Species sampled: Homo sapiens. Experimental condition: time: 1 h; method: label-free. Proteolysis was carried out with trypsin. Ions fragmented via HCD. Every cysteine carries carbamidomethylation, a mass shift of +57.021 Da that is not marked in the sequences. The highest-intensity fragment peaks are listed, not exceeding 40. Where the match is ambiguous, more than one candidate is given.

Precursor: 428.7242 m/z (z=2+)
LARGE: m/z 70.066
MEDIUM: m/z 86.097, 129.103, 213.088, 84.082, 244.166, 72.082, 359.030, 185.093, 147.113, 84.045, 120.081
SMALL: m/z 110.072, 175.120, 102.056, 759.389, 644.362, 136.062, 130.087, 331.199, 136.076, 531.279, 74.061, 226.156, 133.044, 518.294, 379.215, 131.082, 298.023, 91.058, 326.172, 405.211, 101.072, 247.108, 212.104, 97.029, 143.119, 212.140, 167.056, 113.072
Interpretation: PDLAESPK (0.90)
PTMs: none
Chemical formula: C37H61N9O14
Neutral mass: 855.434 Da
Stretches of unproven order: A4-E5
Fragment ions: imm P = 70.066, imm L/I = 86.097, y1-H2O = 129.103, b2 = 213.088, imm K-NH3 = 84.082, y2 = 244.166, a2 = 185.093, y1 = 147.113, imm E-H2O = 84.045, imm E = 102.056, y7 = 759.389, y6 = 644.362, y1-NH3 = 130.087, y3 = 331.199, y5 = 531.279, y2-H2O = 226.156, b3 = 326.172